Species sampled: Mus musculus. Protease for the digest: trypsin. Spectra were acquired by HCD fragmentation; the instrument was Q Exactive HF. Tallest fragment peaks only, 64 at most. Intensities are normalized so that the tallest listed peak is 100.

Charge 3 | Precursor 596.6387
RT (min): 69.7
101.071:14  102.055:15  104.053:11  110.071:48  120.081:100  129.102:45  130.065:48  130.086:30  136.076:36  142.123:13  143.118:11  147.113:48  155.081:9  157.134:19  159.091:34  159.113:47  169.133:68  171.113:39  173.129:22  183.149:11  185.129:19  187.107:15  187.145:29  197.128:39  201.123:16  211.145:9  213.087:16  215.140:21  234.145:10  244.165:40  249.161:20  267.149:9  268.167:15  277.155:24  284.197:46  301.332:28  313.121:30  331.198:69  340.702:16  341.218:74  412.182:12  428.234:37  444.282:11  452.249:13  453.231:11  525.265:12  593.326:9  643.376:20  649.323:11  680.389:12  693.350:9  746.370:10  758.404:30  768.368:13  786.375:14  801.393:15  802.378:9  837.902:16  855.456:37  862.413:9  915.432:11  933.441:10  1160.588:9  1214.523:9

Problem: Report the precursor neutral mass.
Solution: Applying (m/z − 1.00728) × 3 yields 1786.894 Da.

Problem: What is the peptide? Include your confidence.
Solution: LTEFHGTFPDAQLPSK, confident

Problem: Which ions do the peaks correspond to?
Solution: immonium Q at 101.071, immonium E at 102.055, immonium H at 110.071, immonium F at 120.081, y1-18 at 129.102, y1-17 at 130.086, y1 at 147.113, a2 at 187.145, b2-18 at 197.128, b2 at 215.140, y2 at 234.145, y3 at 331.198, internal-PDAQ at 412.182, y8^2 at 428.234, y4 at 444.282, internal-PDAQL at 525.265, y6 at 643.376, y12^2 at 649.323, y7 at 758.404, b7-18 at 768.368, b7 at 786.375, y15^2 at 837.902, y8 at 855.456, b8-18 at 915.432, b8 at 933.441, y11 at 1160.588